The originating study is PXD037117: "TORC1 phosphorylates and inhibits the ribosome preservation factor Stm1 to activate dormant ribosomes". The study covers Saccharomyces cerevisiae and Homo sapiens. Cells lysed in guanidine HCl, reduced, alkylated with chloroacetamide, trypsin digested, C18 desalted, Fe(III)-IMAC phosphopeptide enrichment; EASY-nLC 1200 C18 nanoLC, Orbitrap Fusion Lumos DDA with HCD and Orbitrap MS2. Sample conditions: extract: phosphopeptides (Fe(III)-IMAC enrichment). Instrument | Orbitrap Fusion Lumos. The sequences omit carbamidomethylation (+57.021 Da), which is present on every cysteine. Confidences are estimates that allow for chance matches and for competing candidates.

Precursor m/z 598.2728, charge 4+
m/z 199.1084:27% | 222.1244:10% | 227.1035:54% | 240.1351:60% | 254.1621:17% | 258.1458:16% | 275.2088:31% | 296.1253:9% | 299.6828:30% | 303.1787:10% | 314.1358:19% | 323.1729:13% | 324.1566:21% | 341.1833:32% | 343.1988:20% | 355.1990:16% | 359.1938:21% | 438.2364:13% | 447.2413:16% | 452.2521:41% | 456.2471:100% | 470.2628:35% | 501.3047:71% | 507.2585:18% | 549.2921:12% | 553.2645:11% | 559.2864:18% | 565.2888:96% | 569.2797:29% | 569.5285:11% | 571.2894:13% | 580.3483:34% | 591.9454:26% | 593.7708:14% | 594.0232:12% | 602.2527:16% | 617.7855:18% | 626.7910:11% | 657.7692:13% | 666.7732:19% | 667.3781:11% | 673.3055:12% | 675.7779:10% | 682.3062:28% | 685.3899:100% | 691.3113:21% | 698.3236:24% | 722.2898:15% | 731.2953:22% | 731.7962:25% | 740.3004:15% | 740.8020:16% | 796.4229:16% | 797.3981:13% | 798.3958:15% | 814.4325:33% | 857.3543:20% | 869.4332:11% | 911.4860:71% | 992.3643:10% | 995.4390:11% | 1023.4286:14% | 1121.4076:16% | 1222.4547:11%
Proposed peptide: EKT(+79.97)PSPKEEDEEPESPPEKK, favoured; or EKTPS(+79.97)PKEEDEEPESPPEKK, outside chance
Fragment matches for the first candidate: 199.1084 is internal-EP-CO; 227.1035 is internal-EP; 240.1351 is b2-H2O; 258.1458 is b2; 275.2088 is y2; 296.1253 is internal-PES-H2O; 299.6828 is y5++; 314.1358 is internal-PES; 324.1566 is internal-PPE; 341.1833 is b3-H3PO4; 343.1988 is y6++; 355.1990 is internal-PKE; 438.2364 is b4-H3PO4; 447.2413 is y8-H2O++; 452.2521 is internal-PPEK; 456.2471 is y8++; 501.3047 is y4; 580.3483 is y5-H2O; 593.7708 is precursor-H2O++++; 594.0232 is precursor-H2O++++ M+1; 602.2527 is b10-H2O++; 626.7910 is b11-H3PO4++; 666.7732 is b11-H2O++; 667.3781 is y6-H2O; 675.7779 is b11++; 685.3899 is y6; 691.3113 is b12-H3PO4++; 698.3236 is y12-H2O++; 731.2953 is b12-H2O++; 731.7962 is b12-H2O++ M+1; 740.3004 is b12++; 740.8020 is b12++ M+1; 796.4229 is y7-H2O; 814.4325 is y7; 911.4860 is y8